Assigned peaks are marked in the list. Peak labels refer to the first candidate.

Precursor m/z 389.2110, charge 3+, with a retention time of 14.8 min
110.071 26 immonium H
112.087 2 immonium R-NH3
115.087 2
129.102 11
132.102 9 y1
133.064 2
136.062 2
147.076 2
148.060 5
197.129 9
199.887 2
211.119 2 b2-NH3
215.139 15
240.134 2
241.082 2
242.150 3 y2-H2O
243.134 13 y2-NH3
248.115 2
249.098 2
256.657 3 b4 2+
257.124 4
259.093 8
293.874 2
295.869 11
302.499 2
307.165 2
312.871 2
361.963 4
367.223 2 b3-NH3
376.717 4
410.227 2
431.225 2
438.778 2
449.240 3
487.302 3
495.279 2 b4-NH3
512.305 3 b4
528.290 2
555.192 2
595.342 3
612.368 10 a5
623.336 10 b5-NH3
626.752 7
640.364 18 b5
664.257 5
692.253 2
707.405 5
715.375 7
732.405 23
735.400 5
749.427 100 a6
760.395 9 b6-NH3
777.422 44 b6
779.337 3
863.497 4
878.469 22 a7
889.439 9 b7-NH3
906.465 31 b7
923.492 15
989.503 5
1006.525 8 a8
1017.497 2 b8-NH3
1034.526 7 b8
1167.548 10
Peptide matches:
1. ARRQQHEQL [secure, 99%]
PTMs: none
Error: -0.0 ppm
Matched intensity: 61%
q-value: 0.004
Species: Homo sapiens
Neutral mass: 1164.611 Da

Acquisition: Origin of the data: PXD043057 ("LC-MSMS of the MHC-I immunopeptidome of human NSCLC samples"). The specimen is from Homo sapiens. Recorded for this sample: material: lung tumor tissue; clinical group: non-small cell lung carcinoma; extract: MHC class I immunoprecipitation (W6/32), eluted peptides. No protease digestion was performed before the peptides were measured. The measurements were made on orbitrap.